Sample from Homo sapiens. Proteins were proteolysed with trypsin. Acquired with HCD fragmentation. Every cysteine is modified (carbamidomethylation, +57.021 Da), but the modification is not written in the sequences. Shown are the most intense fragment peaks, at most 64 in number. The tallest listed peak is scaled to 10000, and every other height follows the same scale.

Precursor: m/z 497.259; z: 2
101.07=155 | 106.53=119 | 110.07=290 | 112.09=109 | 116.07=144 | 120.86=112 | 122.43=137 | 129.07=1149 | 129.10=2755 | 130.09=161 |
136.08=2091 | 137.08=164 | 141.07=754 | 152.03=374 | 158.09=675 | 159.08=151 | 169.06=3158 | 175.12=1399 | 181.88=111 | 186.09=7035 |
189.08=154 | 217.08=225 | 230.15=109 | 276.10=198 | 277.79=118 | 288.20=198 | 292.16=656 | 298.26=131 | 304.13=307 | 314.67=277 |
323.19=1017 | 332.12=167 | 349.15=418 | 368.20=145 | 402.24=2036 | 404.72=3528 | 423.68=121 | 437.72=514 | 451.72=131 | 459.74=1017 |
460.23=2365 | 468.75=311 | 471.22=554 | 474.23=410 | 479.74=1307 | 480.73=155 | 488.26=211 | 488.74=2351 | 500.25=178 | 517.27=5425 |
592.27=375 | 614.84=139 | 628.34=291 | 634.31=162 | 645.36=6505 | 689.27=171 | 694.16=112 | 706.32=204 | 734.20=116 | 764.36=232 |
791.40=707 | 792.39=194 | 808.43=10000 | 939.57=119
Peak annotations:
ion	m/z
immonium Q	101.07
immonium R-NH3	112.09
immonium Y	136.08
immonium Y isotope	137.08
a2	158.09
b2-NH3	169.06
y1	175.12
b2	186.09
y2	288.20
internal-YK	292.16
y5-NH3++	314.67
y5++	323.19
b3-NH3	332.12
b3	349.15
y3	402.24
y6++	404.72
y7-H2O++	459.74
y7-NH3++	460.23
y7++	468.75
precursor-H2O++	488.26
precursor-NH3++	488.74
y4-NH3	500.25
y4	517.27
b5	592.27
y5-NH3	628.34
y5	645.36
b6	706.32
y6-NH3	791.40
y6	808.43
Candidates:
  GQYKDNIR (prob. 0.99)
Formula: C42H68N14O14 | Theoretical neutral mass: 992.5039 Da | Matched intensity: 81% | Source protein: Histone-lysine N-methyltransferase SETD7 (SETD7, Q8WTS6) | Protein positions: 108-115 | Organism: Homo sapiens | Precursor neutral mass: 992.503 Da